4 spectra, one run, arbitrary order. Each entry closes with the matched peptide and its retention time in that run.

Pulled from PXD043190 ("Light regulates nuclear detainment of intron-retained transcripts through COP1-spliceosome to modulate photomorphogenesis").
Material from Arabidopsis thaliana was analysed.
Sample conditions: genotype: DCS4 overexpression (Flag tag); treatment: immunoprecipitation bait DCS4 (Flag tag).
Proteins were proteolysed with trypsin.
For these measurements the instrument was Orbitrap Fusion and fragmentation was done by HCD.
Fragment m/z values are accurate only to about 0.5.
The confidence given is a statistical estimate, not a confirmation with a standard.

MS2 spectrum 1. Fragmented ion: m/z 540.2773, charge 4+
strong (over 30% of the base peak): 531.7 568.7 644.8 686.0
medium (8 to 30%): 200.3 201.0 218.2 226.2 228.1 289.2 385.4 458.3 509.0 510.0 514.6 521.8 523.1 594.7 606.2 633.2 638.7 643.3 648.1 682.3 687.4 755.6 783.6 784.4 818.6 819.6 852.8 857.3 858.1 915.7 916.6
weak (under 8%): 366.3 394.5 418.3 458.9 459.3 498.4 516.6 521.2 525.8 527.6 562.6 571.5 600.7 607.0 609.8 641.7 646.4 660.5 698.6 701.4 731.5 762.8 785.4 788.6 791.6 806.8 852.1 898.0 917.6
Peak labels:
218.2	y2 +AK
289.2	y3 +A
418.3	y4 +E
531.7	y5 +L
660.5	y6 +E
731.5	y7 +A
818.6	y8 +S
915.7	y9 +P
643.3	y13²⁺
686.0	y14²⁺ +S
783.6	y16²⁺ +GH
852.1	y17²⁺ +H
568.7	y17³⁺
644.8	y19³⁺ +DL
682.3	y20³⁺ +I
228.1	b2 +NI
510.0	b10²⁺
648.1	b19³⁺
200.3	a2 or y2-H2O
458.3	y14³⁺ or y9²⁺
916.6	y9 M+1
Proposed peptides:
#1 NIDLHGHSSGPKPSAELEAAK - almost certain
RT: 31.0 min

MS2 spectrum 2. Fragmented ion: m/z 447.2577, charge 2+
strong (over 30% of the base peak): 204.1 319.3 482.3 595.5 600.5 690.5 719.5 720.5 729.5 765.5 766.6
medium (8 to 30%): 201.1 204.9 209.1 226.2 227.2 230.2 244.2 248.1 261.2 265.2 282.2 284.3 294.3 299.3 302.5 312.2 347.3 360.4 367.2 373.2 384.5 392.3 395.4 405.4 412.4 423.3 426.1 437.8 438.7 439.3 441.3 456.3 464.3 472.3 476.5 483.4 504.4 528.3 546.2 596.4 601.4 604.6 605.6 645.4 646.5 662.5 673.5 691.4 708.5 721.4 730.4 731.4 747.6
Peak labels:
204.1	y2 +GK
319.3	y3 +D
482.3	y4 +Y
595.5	y5 +I
708.5	y6 +I
765.5	y7 +G
299.3	b3 +KGI
412.4	b4 +I
690.5	b6 +YD
747.6	b7 +G
464.3	y4-H2O
282.2	b3-NH3
395.4	b4-NH3
729.5	b7-H2O
483.4	y4 M+1
596.4	y5 M+1
Proposed peptides:
#1 KGIIYDGK - almost certain
RT: 25.5 min

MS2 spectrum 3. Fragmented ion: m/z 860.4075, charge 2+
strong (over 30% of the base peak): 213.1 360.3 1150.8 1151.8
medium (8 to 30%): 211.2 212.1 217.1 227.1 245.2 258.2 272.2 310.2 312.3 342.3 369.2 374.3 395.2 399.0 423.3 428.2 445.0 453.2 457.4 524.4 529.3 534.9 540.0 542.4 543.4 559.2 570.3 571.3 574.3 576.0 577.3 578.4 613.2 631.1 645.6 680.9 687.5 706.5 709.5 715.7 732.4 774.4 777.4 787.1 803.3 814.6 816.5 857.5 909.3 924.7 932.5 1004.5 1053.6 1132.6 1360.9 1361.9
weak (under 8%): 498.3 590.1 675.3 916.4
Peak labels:
577.3	y5
706.5	y6 +E
777.4	y7 +A
924.7	y8 +F
1053.6	y9 +E
1150.8	y10 +P
576.0	y10²⁺
1360.9	y12 +PI
680.9	y12²⁺
787.1	y14²⁺ +PD
245.2	b2 +FP
360.3	b3 +D
457.4	b4 +P
570.3	b5 +I
258.2	y2-H2O
1132.6	y10-H2O
227.1	b2-H2O
342.3	b3-H2O
217.1	a2
542.4	a5
571.3	b5 M+1
1151.8	y10 M+1
1361.9	y12 M+1
Proposed peptides:
#1 FPDPIPEFAEAETEK - almost certain
RT: 62.3 min

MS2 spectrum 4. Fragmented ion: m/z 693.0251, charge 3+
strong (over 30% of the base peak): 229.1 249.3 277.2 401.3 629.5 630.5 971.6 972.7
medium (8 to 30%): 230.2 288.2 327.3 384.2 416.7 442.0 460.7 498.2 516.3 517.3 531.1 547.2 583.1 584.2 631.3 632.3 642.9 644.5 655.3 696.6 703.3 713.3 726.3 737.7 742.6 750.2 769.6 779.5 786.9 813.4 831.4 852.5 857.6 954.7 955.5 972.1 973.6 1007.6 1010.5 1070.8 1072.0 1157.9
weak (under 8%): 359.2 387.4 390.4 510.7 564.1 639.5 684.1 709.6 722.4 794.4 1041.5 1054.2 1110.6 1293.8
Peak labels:
288.2	y2 +LR
401.3	y3 +I
516.3	y4 +D
629.5	y5 +I
742.6	y6 +I
857.6	y7 +D
971.6	y8 +N
1070.8	y9 +V
786.9	y14²⁺
277.2	b2 +YI
390.4	b3 +I
387.4	b7²⁺
1007.6	b9 +M(+15.99)S
249.3	a2
517.3	y4 M+1
Proposed peptides:
#1 YIIDGPNM(+15.99)SVNDIIDILR - almost certain
RT: 74.9 min